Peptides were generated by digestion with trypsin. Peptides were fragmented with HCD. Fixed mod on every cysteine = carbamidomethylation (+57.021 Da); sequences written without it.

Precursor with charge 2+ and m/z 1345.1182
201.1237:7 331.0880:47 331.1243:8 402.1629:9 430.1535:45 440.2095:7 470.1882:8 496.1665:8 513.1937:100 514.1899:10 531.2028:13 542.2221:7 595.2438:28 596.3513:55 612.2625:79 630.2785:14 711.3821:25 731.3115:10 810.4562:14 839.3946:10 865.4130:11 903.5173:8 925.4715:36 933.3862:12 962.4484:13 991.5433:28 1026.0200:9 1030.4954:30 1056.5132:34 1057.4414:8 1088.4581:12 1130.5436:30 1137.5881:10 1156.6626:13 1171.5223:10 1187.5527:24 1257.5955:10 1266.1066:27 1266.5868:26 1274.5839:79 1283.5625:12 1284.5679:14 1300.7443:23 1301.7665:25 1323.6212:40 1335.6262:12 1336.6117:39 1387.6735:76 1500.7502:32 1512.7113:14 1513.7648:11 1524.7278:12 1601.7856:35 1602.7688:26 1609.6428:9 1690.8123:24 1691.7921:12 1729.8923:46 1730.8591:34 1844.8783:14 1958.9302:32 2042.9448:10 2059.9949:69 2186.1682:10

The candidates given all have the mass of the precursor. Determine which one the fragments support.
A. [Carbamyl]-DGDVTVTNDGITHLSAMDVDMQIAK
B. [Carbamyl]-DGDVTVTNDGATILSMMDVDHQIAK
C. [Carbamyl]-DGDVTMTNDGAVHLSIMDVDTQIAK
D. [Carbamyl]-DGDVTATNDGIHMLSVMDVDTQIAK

B

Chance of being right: 99%
Peak assignments:
b5-H2O 513.1937
b6-H2O 612.2625
y11 1274.5839
y12 1387.6735
y19 2059.9949
y5 596.3513
b3 331.0880
y16 1729.8923
b4 430.1535
precursor-NH3^2 1336.6117
y8 925.4715
y14 1601.7856
y9 1056.5132
y13 1500.7502
y18 1958.9302
y19^2 1030.4954
y21^2 1130.5436
y24^2 1266.1066
y6 711.3821
y10 1187.5527
y17 1844.8783
b6 630.2785
y7 810.4562
b13-H2O 1284.5679
b5 531.2028
b11 1088.4581
b22-NH3^2 1171.5223
b7 731.3115
y19-NH3 2042.9448
y24-NH3^2 1257.5955
a4 402.1629
int TND 331.1243
y2-NH3 201.1237